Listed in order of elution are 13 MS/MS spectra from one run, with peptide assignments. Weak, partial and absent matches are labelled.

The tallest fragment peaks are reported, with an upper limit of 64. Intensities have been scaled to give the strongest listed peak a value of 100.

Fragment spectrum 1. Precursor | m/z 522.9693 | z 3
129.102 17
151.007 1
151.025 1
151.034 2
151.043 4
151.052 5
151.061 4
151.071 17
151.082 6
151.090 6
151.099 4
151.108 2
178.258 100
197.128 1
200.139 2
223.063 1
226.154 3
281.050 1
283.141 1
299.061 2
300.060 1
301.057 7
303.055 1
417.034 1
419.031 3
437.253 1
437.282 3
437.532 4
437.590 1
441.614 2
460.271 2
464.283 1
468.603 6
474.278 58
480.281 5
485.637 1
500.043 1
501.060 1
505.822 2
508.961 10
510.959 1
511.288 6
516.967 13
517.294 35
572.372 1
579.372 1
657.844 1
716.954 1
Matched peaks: no assignments
Call: none found

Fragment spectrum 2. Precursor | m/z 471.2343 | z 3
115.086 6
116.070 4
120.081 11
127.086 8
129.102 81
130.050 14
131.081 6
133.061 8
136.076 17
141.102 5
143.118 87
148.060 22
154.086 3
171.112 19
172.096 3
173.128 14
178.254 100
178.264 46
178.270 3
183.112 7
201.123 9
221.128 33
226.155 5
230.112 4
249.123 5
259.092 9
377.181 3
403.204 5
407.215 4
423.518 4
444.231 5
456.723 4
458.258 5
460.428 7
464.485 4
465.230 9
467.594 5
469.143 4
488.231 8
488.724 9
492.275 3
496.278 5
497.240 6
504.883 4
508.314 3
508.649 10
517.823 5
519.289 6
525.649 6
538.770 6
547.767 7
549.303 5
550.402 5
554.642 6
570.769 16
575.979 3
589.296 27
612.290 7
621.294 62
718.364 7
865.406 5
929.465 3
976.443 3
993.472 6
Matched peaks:
ion	m/z
F immonium	120.08
y1-H2O	130.05
a2	143.12
y1	148.06
b2	171.11
y2-H2O	259.09
internal TFQ	377.18
b7-NH3^2	403.20
precursor-H2O^3	465.23
y8-H2O^2	488.23
y8-NH3^2	488.72
y8^2	497.24
y9-CH4SO^2	538.77
y9^2	570.77
y10-CH4SO^2	589.30
y10-H2O^2	612.29
y10^2	621.29
y7	865.41
y8-CH4SO	929.47
y8-NH3	976.44
y8	993.47
Call: GLTFQM[Oxidation]KKNAEE
Confidence in the match: high
Runners-up: none close

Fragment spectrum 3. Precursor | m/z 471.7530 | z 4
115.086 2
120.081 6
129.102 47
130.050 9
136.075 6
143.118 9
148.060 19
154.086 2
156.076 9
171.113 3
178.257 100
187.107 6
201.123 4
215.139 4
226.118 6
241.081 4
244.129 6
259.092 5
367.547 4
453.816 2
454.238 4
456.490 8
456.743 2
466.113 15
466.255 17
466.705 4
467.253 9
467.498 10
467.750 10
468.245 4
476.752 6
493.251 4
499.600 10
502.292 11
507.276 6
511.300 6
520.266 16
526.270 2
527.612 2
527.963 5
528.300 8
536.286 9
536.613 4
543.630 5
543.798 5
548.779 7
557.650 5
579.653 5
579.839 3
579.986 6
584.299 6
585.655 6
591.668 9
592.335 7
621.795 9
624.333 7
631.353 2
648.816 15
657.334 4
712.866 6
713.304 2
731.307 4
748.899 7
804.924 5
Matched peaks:
ion	m/z
y1-H2O	130.05
y1	148.06
b2	241.08
precursor-H2O^4	467.25
precursor-NH3^4	467.50
precursor-NH3^4+i	467.75
b4-H2O	507.28
b9^2	548.78
b15^3	579.65
b15^3+i	579.99
b10^2	584.30
y15^3	591.67
b11^2	648.82
b12^2	712.87
b14^2	804.92
Call: [Gln->pyro-Glu]-QERKRAQSEAEKLAKE
Confidence in the match: fairly high
Runners-up: none close

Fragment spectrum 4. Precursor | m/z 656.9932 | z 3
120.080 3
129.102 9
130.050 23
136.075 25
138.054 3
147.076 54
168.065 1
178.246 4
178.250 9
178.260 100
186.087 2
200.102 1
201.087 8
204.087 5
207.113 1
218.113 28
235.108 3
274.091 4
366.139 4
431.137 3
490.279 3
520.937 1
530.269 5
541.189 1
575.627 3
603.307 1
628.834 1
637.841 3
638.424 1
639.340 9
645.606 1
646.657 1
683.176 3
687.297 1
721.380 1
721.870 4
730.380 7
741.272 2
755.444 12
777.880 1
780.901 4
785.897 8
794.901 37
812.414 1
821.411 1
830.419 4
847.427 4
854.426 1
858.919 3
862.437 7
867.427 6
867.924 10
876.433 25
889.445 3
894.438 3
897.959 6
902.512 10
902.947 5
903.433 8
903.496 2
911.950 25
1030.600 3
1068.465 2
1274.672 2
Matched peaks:
ion	m/z
F immonium	120.08
y1-NH3	130.05
Y immonium	136.08
y1	147.08
internal GQ	186.09
y2-H2O	200.10
y2-NH3	201.09
internal YA-CO	207.11
y2	218.11
internal YA	235.11
b10-H2O^2	628.83
b10^2	637.84
b5-NH3	639.34
b12-H2O^2	721.38
b12-NH3^2	721.87
b12^2	730.38
b6	755.44
b13-H2O^2	785.90
b13^2	794.90
b14-H2O^2	867.43
b14-NH3^2	867.92
b14^2	876.43
b7	902.51
b15-H2O^2	902.95
b15-NH3^2	903.43
b15^2	911.95
b8	1030.60
b10	1274.67
Call: EKRELVFKEDGQEYAQ
Confidence in the match: fairly high
Runners-up: KERELVFKEDGQEYAQ - very low
The order of two neighbouring residues is in doubt.

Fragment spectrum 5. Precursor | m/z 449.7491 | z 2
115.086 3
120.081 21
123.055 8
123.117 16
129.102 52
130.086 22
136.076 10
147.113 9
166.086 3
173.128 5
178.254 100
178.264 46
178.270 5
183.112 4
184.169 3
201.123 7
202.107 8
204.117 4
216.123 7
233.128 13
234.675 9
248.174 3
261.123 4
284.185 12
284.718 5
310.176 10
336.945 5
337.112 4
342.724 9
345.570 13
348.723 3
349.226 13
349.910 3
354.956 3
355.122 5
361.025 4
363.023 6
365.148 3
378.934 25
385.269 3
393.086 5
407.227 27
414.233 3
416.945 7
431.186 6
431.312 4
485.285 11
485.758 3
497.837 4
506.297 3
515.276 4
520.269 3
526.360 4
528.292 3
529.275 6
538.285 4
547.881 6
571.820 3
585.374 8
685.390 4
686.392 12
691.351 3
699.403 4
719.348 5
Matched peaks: no assignments
Call: none found

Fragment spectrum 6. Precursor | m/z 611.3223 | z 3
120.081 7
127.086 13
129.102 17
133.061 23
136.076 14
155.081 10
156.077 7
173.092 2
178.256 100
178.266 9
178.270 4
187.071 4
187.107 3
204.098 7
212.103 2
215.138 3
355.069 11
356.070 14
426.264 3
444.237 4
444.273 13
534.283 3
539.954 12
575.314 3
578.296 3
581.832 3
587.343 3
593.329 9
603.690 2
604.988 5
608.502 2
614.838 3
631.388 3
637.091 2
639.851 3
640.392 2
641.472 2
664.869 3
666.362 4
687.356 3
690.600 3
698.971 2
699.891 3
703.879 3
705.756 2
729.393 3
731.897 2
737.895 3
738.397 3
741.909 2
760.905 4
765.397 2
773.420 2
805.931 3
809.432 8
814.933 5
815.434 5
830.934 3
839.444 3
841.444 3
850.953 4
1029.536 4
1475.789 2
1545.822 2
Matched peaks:
ion	m/z
a2	127.09
y1	133.06
Y immonium	136.08
b2	155.08
y2-NH3	187.07
y2	204.10
b7-NH3	578.30
b13^2	614.84
b15^2	699.89
b17-H2O^2	805.93
b17^2	814.93
b17^2+i	815.43
y17-NH3^2	830.93
y17^2	839.44
b18-H2O^2	841.44
b11	1029.54
Call: GPPGTGKSYLAKAVATEAN
Confidence in the match: fairly high
Runners-up: none close

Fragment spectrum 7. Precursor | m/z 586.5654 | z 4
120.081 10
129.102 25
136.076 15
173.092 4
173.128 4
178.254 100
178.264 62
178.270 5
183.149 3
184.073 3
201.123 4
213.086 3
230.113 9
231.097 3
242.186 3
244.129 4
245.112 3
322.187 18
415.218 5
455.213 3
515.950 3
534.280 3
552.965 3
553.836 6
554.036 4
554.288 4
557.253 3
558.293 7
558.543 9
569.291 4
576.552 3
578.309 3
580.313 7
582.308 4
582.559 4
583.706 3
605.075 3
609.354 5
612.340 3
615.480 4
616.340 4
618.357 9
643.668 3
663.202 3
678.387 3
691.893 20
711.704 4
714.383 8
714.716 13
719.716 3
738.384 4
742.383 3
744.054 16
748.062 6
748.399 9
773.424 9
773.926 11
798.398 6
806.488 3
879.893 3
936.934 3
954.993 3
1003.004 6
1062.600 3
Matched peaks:
ion	m/z
F immonium	120.08
Y immonium	136.08
a2	183.15
y2	322.19
y12^3	515.95
y9^2	553.84
internal PKDTD	557.25
y18^4	558.29
y18^4+i	558.54
precursor-NH3^4	582.31
precursor-NH3^4+i	582.56
y10-H2O^2	609.35
y10^2	618.36
y5	678.39
y11^2	691.89
y17^3	711.70
y18^3	744.05
y12^2	773.42
y12^2+i	773.93
b7	798.40
y6	806.49
y16^2	1003.00
Call: LPKDTDQYFETKAKKLDFR
Confidence in the match: high
Runners-up: none close

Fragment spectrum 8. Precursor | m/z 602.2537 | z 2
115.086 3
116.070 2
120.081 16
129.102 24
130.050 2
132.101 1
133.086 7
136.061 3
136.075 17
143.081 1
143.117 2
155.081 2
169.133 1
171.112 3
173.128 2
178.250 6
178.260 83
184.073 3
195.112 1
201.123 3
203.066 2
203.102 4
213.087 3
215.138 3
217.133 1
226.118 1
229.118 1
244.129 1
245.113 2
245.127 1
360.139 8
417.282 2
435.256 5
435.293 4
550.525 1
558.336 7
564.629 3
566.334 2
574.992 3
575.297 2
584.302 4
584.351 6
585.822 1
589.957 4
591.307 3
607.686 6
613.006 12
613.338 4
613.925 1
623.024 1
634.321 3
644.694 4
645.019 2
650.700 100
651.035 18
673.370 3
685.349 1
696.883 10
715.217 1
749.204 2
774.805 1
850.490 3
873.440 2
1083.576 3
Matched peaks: no assignments
Call: unassigned

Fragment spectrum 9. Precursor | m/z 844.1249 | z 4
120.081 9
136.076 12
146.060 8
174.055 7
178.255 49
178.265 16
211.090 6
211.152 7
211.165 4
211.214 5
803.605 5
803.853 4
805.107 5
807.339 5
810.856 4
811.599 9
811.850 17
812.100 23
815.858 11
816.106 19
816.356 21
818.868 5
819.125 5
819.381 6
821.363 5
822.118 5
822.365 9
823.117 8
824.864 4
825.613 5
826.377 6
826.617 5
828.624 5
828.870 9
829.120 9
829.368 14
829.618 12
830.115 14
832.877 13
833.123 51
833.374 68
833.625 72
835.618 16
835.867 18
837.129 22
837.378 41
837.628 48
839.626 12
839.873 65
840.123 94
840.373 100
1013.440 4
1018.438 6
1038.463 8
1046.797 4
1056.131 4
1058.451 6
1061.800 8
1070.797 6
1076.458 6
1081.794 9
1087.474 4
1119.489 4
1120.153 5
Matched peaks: no assignments
Call: unknown

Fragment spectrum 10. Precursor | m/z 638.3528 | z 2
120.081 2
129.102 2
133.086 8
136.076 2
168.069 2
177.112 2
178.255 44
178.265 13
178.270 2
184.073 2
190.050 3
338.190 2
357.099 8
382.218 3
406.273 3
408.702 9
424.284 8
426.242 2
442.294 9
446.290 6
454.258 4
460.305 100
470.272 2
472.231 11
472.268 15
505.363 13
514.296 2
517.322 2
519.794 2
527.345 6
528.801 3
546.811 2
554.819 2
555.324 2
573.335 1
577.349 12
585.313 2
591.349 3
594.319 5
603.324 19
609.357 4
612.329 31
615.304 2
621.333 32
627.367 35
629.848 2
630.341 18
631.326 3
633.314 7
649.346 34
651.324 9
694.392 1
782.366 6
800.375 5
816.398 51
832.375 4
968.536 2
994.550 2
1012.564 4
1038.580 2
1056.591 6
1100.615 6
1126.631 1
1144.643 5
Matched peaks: no assignments
Call: unidentified

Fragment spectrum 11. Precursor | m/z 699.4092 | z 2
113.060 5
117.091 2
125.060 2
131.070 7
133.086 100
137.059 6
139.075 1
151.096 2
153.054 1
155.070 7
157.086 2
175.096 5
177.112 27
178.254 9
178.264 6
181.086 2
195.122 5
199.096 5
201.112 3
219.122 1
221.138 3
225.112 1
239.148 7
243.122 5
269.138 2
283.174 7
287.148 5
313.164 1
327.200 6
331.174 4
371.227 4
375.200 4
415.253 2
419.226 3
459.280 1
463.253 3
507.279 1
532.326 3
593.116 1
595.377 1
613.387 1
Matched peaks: no assignments
Call: no peptide assigned

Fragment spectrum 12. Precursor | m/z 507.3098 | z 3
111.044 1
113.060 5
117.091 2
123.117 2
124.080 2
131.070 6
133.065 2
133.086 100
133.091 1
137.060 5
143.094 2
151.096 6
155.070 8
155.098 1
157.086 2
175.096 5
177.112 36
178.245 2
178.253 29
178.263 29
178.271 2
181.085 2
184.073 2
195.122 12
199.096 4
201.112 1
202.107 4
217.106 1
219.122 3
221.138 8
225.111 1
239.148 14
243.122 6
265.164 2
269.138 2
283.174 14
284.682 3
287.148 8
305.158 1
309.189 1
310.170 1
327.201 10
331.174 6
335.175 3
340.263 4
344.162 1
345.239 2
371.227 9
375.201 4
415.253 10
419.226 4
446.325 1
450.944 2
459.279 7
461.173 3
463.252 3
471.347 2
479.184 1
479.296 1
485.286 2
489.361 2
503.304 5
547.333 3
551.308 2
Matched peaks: no assignments
Call: unknown

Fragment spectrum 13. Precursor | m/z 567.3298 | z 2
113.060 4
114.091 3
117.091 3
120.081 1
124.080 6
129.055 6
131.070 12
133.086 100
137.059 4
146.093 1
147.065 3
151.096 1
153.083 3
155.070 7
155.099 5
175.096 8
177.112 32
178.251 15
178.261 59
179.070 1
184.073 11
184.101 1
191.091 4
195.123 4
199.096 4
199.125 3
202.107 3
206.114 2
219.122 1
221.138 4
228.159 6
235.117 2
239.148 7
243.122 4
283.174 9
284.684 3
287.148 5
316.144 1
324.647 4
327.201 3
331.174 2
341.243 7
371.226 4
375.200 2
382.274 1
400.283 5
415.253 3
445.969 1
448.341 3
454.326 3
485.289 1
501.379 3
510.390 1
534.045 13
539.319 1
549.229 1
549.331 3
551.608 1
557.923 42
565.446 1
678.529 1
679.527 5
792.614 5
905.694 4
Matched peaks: no assignments
Call: unknown

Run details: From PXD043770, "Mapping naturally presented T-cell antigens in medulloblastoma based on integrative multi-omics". The origin of the sample is Homo sapiens. Conditions of this sample: material: brain tumor tissue; clinical group: medulloblastoma; extract: HLA class II immunoprecipitation (Tü39 and L243). No protease digestion was performed before the peptides were measured. Recorded with HCD fragmentation (instrument: Orbitrap Fusion Lumos).